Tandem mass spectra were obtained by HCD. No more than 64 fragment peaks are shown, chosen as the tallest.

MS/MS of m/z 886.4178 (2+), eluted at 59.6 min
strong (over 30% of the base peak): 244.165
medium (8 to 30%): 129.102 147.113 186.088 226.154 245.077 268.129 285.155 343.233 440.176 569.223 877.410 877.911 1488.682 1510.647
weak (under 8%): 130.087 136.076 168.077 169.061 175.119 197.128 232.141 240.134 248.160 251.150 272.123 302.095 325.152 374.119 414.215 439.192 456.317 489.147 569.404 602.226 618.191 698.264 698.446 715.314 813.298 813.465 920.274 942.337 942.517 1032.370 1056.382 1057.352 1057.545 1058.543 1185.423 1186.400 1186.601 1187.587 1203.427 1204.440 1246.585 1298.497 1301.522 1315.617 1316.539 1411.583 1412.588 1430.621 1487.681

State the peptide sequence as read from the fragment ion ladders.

The neutral mass calculated from the precursor m/z 886.4178 and charge 2+ is 1770.821 Da.

Reading from the C-terminal end, the y series starts at water plus a proton (19.018):
y1 147.113: +128.095 = K
y2 244.165: +97.052 = P
y3 343.233: +99.068 = V
y4 456.317: +113.084 = L/I
y5 569.404: +113.087 = L/I
y6 698.446: +129.042 = E
y7 813.465: +115.019 = D
y8 942.517: +129.052 = E
y9 1057.545: +115.028 = D
y10 1186.601: +129.056 = E
y 1487.681: +301.080 = a gap, not read here
Last y ion to whole peptide (MH+): 284.15 = a gap that may be F + H, or Q + R (this step gives no order)

From the N-terminus, the b series, with one proton (1.007) as its origin:
b2 186.088: +185.081 = a gap that may be A + N, or G + Q (this step gives no order)
b3 285.155: +99.067 = V
b 1203.427: +918.272 = a gap, not read here

From these steps alone: (185.081 Da)V(301.080 Da)EDEDELLVPK. Read L as L or I.

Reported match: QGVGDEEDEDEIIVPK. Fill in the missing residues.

- QG: calculated 185.080, observed 185.081
- GDE: calculated 301.091, observed 301.080
The whole peptide comes to 1770.816 Da, against 1770.821 measured.

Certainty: 99%
Ion assignments:
  129.10 y1-H2O
  130.09 y1-NH3
  147.11 y1
  168.08 b2-H2O
  169.06 b2-NH3
  186.09 b2
  197.13 int VP
  226.15 y2-H2O
  244.17 y2
  245.08 int DE
  268.13 b3-NH3
  272.12 int VGD
  285.16 b3
  302.10 int GDE
  325.15 b4-NH3
  343.23 y3
  374.12 int DEE
  439.19 b5-H2O
  440.18 b5-NH3
  456.32 y4
  489.15 int DEED
  569.22 b6-NH3
  569.40 y5
  698.26 b7-NH3
  698.45 y6
  813.30 b8-NH3
  813.47 y7
  877.41 parent-H2O++
  877.91 parent-NH3++
  942.34 b9-NH3
  942.52 y8
  1056.38 b10-H2O
  1057.35 b10-NH3
  1057.55 y9
  1058.54 y9 isotope
  1185.42 b11-H2O
  1186.40 b11-NH3
  1186.60 y10
  1203.43 b11
  1204.44 b11 isotope
  1298.50 b12-H2O
  1315.62 y11
  1411.58 b13-H2O
  1412.59 b13-NH3
  1487.68 y13
  1488.68 y13 isotope
  1510.65 b14-H2O